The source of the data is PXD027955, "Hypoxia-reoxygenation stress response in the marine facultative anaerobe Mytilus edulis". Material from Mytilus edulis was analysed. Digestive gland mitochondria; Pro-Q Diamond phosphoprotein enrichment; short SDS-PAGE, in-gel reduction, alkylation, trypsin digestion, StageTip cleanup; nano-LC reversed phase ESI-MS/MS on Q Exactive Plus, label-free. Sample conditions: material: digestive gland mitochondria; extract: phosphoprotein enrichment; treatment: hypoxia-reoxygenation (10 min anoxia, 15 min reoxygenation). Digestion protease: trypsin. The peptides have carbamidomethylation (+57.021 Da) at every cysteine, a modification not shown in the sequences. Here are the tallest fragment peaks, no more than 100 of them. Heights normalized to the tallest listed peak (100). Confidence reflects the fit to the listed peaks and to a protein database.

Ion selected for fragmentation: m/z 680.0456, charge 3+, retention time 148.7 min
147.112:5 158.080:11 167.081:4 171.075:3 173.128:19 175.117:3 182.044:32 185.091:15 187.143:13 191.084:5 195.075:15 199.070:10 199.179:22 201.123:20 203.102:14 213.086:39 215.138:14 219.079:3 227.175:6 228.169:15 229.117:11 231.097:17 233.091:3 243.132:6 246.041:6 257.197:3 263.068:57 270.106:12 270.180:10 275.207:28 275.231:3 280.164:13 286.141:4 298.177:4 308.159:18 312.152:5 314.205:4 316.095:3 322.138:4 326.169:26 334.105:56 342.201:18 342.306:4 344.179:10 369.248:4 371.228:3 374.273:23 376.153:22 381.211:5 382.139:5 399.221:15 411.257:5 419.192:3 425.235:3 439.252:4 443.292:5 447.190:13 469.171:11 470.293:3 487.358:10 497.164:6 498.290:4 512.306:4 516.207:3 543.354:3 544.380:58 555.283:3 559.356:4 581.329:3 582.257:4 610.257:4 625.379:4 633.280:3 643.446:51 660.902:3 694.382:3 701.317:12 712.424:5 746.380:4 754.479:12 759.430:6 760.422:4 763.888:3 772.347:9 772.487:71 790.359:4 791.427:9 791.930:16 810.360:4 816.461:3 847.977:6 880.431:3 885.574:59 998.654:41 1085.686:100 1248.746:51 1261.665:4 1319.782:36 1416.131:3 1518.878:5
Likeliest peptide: ETLIDM[Oxidation]AYSLIEVGLVKK
Reliability: almost certain
Calculated monoisotopic mass: 2037.1068 Da | Precursor mass error: +4.0 ppm | Explained intensity: 80% | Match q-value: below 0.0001
Fragment annotation:
y1 147.112
internal SL-CO 173.128
internal TL-CO 187.143
internal M[Oxidation]A-CO 191.084
internal LI-CO 199.179
internal SL 201.123
a2 203.102
b2-H2O 213.086
internal TL 215.138
internal M[Oxidation]A 219.079
internal LI 227.175
internal VK 228.169
internal ID 229.117
b2 231.097
internal IE 243.132
y2-H2O 257.197
internal DM[Oxidation] 263.068
internal VGL 270.180
y2 275.207
internal EVG 286.141
internal SLI 314.205
internal AYS 322.138
b3-H2O 326.169
internal DM[Oxidation]A 334.105
internal LID 342.201
b3 344.179
internal VGLV 369.248
y3 374.273
internal IDM[Oxidation] 376.153
internal M[Oxidation]AY 382.139
internal IEVG 399.221
b4-H2O 439.252
y8++ 443.292
internal IDM[Oxidation]A 447.190
internal M[Oxidation]AYS 469.171
y4 487.358
internal DM[Oxidation]AY 497.164
y10++ 543.354
y5 544.380
y6 643.446
b6-H2O 701.317
y7-H2O 754.479
y14-CH4SO++ 759.430
b7-H2O 772.347
y7 772.487
b7 790.359
y14++ 791.427
y14++ 13C 791.930
y15++ 847.977
y8 885.574
y9 998.654
y10 1085.686
y11 1248.746
y12 1319.782